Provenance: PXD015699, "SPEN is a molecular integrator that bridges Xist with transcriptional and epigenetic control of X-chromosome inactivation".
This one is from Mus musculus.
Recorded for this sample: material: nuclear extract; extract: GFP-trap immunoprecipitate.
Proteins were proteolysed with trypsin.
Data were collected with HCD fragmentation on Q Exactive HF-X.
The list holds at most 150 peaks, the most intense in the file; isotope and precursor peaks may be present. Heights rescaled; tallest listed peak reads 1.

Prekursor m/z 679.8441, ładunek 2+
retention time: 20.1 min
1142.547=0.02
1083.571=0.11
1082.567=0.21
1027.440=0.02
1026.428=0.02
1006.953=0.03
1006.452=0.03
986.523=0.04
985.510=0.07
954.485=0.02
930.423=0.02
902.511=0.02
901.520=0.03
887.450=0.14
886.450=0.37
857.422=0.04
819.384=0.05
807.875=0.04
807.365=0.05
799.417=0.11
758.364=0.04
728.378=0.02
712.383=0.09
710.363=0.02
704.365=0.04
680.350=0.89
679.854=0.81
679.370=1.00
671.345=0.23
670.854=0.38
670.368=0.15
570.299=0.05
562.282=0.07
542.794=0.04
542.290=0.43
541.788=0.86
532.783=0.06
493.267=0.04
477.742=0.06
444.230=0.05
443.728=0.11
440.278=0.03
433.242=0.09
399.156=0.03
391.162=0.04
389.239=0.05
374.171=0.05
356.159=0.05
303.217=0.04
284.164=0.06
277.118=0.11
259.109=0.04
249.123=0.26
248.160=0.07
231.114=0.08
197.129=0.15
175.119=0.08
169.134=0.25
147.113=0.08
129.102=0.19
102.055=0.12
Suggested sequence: EFPVSSGSQHRK
Certainty: firm
Runners-up: -
Modified residues: none
Precursor error: -0.2 ppm
Matched intensity: 47%
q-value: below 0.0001
Protein's organism: Mus musculus
Precursor neutral mass: 1357.674 Da
Order not fixed by the main ion series: E1-F2, G7-Q9
Identified fragments: 541.79 y10²⁺; 542.29 y10²⁺ M+1; 886.45 y8; 249.12 a2; 169.13 internal-PV-CO; 1082.57 y10; 129.10 y1-H2O; 197.13 internal-PV; 887.45 y8 M+1; 102.06 a1; 799.42 y7; 443.73 y8²⁺; 277.12 b2; 1083.57 y10 M+1; 712.38 y6; 147.11 y1; 985.51 y9; 532.78 y10-H2O²⁺; 374.17 b3; 356.16 b3-H2O; 444.23 y8²⁺ M+1; 259.11 b2-H2O; 303.22 y2; 542.79 y10²⁺ M+2; 493.27 y9²⁺; 440.28 y3
Likely interfering peptide: KAQGGQASEEGADRNGGPGEDAAEGQTK (4+, m/z 679.56): 248.16 y2; 433.24 y4; 562.28 y5; 570.30 b6; 819.38 y8